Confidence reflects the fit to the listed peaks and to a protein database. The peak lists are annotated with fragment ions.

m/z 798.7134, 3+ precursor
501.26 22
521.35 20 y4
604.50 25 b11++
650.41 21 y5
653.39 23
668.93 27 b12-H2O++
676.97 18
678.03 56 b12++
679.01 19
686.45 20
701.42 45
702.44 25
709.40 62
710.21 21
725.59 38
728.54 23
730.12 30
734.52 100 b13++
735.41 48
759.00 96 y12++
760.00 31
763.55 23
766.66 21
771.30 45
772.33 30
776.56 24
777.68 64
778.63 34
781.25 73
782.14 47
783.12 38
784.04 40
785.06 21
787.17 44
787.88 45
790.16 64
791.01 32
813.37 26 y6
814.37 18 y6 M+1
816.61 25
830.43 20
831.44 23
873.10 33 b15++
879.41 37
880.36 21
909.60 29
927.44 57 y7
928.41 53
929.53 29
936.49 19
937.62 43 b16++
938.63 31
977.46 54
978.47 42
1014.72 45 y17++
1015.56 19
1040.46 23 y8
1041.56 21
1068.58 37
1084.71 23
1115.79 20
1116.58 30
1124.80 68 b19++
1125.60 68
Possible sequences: {"HQTPPM(ox)IGEEAM(ox)INYENFLK": "high"}
Calculated monoisotopic mass: 2393.1032 Da
Precursor mass error: +6.3 ppm
Bonds covered: 9 of 19
Neutral mass: 2393.118 Da
Residues the ladder does not order: H1-T3, P4-G8, E9-A11, N17-L19

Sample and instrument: Sample details: run type: standard; material: synthetic tryptic peptide pool. Acquired on Orbitrap Fusion ETD with CID. Fragment tolerance: 0.5 m/z. Source: synthetic peptides.